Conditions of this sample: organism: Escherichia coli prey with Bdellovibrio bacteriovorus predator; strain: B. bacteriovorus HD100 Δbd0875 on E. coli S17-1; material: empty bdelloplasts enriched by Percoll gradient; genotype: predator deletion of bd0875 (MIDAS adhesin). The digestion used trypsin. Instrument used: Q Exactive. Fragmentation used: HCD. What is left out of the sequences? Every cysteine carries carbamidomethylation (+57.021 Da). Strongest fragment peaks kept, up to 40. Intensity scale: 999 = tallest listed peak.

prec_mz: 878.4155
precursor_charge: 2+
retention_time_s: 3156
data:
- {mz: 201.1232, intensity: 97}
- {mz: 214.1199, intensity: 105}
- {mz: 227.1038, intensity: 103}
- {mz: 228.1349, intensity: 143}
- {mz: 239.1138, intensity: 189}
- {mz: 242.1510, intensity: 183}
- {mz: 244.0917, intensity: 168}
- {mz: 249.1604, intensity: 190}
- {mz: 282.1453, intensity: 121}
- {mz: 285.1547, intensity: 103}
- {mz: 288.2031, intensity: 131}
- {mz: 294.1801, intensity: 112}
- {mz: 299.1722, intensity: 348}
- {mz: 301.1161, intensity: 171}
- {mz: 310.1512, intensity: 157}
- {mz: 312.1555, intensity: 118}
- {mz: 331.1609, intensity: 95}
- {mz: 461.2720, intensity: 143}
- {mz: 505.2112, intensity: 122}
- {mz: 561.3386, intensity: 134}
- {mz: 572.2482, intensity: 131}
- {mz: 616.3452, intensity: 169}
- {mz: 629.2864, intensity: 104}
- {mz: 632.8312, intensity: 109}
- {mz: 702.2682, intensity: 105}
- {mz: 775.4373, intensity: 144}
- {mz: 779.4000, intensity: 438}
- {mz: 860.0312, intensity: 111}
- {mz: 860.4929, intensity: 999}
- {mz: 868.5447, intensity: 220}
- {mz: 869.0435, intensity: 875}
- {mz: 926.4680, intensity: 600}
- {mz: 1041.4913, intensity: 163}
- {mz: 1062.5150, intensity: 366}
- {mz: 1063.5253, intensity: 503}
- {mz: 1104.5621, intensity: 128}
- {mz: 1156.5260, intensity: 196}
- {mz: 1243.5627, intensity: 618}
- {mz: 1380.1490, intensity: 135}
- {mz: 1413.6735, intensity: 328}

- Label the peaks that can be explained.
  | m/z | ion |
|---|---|
| 288.2031 | y2 |
| 616.3452 | y5 |
| 779.4000 | y6 |
| 926.4680 | y7 |
| 1041.4913 | y8 |
| 1156.5260 | y9 |
| 1243.5627 | y10 |
| 1413.6735 | y12 |
| 299.1722 | int. QGL |
| 301.1161 | int. DQG |

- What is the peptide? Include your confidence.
  VDQGLSDDFYAEQLR
Confidence: 99%

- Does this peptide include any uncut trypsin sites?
  No missed cleavages.

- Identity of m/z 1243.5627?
  At m/z 1243.5627: y10, corresponding to the last 10 residues (SDDFYAEQLR), charge 1+.